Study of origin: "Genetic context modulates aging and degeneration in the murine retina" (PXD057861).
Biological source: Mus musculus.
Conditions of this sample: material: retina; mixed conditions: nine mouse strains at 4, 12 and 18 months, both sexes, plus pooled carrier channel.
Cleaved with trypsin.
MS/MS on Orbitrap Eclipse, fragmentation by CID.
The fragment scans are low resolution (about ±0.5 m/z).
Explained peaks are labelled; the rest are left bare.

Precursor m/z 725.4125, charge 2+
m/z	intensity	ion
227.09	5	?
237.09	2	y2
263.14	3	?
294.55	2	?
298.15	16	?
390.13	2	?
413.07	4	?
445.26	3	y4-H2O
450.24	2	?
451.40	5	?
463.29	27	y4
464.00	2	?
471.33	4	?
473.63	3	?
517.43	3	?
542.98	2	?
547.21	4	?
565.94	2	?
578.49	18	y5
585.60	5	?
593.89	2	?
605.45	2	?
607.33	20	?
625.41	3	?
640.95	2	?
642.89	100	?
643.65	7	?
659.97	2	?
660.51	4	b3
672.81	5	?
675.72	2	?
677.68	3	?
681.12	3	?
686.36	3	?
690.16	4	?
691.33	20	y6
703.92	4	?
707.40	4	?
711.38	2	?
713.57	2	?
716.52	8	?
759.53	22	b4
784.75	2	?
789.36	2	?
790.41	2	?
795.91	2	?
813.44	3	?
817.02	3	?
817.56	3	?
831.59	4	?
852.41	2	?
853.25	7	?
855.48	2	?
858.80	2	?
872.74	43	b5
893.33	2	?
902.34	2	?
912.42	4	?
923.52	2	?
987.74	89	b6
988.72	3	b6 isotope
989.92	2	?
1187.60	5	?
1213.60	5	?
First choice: [TMTpro]-ELLVLDPEAF
Match confidence: very strong
Modified residues: a TMTpro tag on the N-terminus
Formula: C62[13C]7H109N11[15N]2O20
Backbone bonds with an ion: 5 of 9
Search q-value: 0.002
Species: Mus musculus